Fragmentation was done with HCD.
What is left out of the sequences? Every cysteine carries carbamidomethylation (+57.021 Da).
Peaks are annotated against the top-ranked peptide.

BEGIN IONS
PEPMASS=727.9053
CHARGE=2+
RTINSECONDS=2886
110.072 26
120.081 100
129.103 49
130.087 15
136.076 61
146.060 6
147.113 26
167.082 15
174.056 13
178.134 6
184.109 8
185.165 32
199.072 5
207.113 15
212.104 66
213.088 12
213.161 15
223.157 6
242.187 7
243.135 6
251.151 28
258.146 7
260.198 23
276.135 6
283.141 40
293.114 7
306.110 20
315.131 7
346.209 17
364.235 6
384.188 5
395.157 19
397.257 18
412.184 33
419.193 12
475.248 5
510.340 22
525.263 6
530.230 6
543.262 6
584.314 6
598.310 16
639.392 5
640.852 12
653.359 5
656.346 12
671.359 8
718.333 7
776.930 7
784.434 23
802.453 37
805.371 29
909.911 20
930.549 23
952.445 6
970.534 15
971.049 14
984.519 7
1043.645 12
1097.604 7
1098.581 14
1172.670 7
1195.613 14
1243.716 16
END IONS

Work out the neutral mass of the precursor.
The calculation (m/z − 1.00728) × 2 returns 1453.796 Da.

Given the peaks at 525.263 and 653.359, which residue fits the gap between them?
The separation is 128.096, consistent with lysine (K) at residue mass 128.095.

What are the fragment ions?
y_1 +K at 147.113, y_2 +L at 260.198, y_3 +H at 397.257, y_4 +L at 510.340, y_5 +E at 639.392, y_6 +Y at 802.453, y_7 +K at 930.549, y_9 +EL at 1172.670, y_10 +A at 1243.716, b_2 +PN at 212.104, b_3 +A at 283.141, b_4 +E at 412.184, b_5 +L at 525.263, b_6 +K at 653.359, b_10 at 1195.613, b_10^2+ at 598.310, y_1-H2O at 129.103, y_1-NH3 at 130.087, y_2-H2O at 242.187, y_6-H2O at 784.434, b_4-NH3 at 395.157, a_2 at 184.109, a_4 at 384.188, int. LH-CO at 223.157, int. EL at 243.135, int. LH at 251.151, int. YE at 293.114, int. NAE at 315.131, int. LHL at 364.235, imm. H at 110.072, imm. Y at 136.076

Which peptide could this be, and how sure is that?
PNAELKYELHLK [99%]

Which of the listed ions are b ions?
b2, b3, b4, b5, b6 and b10.

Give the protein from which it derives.
Peptidyl-prolyl cis-trans isomerase FKBP4 (FKBP4, Q02790), residues 239 to 250.